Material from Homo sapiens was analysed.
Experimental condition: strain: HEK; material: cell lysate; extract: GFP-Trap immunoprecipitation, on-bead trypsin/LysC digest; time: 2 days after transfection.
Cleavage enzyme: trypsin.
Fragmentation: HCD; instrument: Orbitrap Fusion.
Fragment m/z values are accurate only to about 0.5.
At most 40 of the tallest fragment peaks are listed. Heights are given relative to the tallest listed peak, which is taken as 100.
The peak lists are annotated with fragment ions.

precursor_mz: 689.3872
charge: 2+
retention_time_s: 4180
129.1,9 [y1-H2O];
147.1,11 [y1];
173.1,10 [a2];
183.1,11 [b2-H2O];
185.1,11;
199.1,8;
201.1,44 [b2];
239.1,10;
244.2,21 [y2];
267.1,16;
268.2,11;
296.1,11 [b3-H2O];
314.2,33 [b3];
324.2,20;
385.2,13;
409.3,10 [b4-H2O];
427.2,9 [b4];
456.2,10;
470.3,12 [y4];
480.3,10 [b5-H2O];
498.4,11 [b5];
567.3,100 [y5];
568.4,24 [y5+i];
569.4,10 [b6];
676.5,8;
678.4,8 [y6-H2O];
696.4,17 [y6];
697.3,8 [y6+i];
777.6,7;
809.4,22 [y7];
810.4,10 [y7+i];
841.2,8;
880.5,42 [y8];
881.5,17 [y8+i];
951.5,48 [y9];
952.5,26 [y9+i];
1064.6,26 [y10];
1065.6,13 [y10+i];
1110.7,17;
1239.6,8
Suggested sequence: EAILAALEPPEPK, confident
Chemical formula: C63H104N14O20 | Calculated mass: 1376.7551 Da | Mass error: +3.4 ppm | Intensity explained: 80% | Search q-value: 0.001 | Species: Homo sapiens | Observed mass: 1376.760 Da | Specificity: one end was not made by the enzyme